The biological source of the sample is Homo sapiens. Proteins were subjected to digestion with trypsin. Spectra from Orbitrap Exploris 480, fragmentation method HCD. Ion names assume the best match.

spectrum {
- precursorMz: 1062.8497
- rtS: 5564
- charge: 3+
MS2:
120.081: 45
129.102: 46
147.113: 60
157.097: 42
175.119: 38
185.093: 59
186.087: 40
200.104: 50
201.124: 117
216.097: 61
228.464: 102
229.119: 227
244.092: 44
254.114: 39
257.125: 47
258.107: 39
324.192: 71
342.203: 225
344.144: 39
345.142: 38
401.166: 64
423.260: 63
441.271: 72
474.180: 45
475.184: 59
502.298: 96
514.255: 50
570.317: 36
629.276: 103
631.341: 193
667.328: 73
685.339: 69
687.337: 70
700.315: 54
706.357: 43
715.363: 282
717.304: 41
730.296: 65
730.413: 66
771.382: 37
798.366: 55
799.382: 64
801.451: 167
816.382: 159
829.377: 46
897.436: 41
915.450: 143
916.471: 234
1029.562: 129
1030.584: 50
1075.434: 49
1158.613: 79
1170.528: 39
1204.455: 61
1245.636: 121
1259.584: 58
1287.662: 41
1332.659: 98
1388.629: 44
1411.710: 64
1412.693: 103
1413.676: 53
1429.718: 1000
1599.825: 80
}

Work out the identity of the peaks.
- y1-H2O, 129.10
- y1, 147.11
- internal-PS-CO, 157.10
- internal-PS, 185.09
- internal-QG, 186.09
- internal-AQ, 200.10
- a2, 201.12
- internal-SQ, 216.10
- b2, 229.12
- internal-EN, 244.09
- internal-AQG, 257.13
- internal-QE, 258.11
- b3-H2O, 324.19
- b3, 342.20
- internal-VED, 344.14
- internal-SQE, 345.14
- internal-PSSE, 401.17
- b4-H2O, 423.26
- b4, 441.27
- internal-VEDM, 475.18
- y4, 502.30
- internal-PSSEL, 514.26
- b5, 570.32
- internal-PSSELD, 629.28
- y5, 631.34
- b6-H2O, 667.33
- b6, 685.34
- y13-H2O²⁺, 706.36
- y13²⁺, 715.36
- y6, 730.41
- b7-H2O, 798.37
- y7, 801.45
- b7, 816.38
- b8-H2O, 897.44
- b8, 915.45
- y8, 916.47
- y9, 1029.56
- y10, 1158.61
- y11, 1245.64
- b11, 1259.58
- y12, 1332.66
- b12, 1388.63
- y13-H2O, 1411.71
- y13-NH3, 1412.69
- y13, 1429.72
- y15, 1599.83

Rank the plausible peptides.
  EVLVEDMVSQEEAQGLPSSELDAVENQLK, probability 99%

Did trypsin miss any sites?
None present.

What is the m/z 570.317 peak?
m/z 570.317 = b5; the first 5 residues (EVLVE), charge 1+.

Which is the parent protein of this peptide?
Zinc finger protein 24 (ZNF24, P17028), residues 149 to 177.

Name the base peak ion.
It is y13 at m/z 1429.718: the last 13 residues (PSSELDAVENQLK), charge 1+.